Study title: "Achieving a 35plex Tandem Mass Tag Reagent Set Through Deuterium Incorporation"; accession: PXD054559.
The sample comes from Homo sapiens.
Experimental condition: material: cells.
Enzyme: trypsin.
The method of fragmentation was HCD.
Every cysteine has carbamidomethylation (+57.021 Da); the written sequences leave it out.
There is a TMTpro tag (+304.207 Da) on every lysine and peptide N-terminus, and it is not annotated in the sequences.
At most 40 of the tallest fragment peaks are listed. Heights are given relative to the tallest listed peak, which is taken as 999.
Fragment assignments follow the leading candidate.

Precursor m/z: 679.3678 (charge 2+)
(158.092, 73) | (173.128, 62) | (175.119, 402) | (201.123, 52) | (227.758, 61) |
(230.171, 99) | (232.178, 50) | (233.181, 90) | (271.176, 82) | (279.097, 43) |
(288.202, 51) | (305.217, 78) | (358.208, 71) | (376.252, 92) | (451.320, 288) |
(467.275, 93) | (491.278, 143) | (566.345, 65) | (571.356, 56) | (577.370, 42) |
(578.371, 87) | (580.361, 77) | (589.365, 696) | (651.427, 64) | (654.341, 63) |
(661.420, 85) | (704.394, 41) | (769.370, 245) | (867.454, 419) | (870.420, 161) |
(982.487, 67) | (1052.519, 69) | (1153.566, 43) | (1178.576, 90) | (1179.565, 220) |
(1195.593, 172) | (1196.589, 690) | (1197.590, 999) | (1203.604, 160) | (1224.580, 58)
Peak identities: 158.092 = y1-NH3 | 173.128 = int(LS-CO) | 175.119 = y1 | 201.123 = int(LS) | 271.176 = y2-NH3 | 279.097 = int(DY) | 288.202 = y2 | 305.217 = intact tag | 358.208 = y3-NH3 | 376.252 = b1 | 491.278 = b2 | 571.356 = y5-H2O | 589.365 = y5 | 654.341 = b3 | 704.394 = y6 | 769.370 = b4 | 867.454 = y7 | 870.420 = b5 | 982.487 = y8 | 1052.519 = b7-H2O
Proposed sequence: ADYDTLSLR
Match probability: 0.99
Runners-up: none close
PTMs: only the fixed ones
Molecular formula: C53[13C]7H97N13[15N]2O20
Explained intensity: 46%
Backbone bonds with an ion: 7 of 8
Species: Homo sapiens
Observed mass: 1356.721 Da
Order taken from the database: L6-S7